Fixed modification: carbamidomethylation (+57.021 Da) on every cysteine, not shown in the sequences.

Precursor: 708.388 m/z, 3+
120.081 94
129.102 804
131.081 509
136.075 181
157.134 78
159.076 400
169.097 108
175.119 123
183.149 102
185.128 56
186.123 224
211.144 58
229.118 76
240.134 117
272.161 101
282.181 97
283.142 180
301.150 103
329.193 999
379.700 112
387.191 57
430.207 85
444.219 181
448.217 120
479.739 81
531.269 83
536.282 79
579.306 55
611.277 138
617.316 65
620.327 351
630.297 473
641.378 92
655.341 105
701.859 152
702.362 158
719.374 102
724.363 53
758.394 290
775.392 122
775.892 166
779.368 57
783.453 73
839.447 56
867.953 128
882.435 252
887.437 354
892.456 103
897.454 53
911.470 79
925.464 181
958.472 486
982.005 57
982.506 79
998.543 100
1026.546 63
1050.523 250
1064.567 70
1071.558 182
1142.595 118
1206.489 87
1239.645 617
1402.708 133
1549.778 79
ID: GKVLIVDGDEVSQAAPHLFK (confidence 0.35); GKVLIVDGDEVSQAAPHIFK (confidence 0.35)
Observed mass: 2122.142 Da
Peaks accounted for, taking the likeliest candidate: y5 = 641.378; y7 = 783.453; y9 = 998.543; b2 = 186.123; b10 = 1026.546; y1-H2O = 129.102; y17-NH3(2+) = 911.470; b2-NH3 = 169.097; immonium F = 120.081

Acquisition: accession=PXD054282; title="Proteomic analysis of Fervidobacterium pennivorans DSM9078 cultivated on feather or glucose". The biological material was derived from Fervidobacterium pennivorans DSM 9078. The sample: strain: DSM 9078; genome: CP003260. Cleavage enzyme: trypsin. Spectra were acquired on Orbitrap Exploris 480.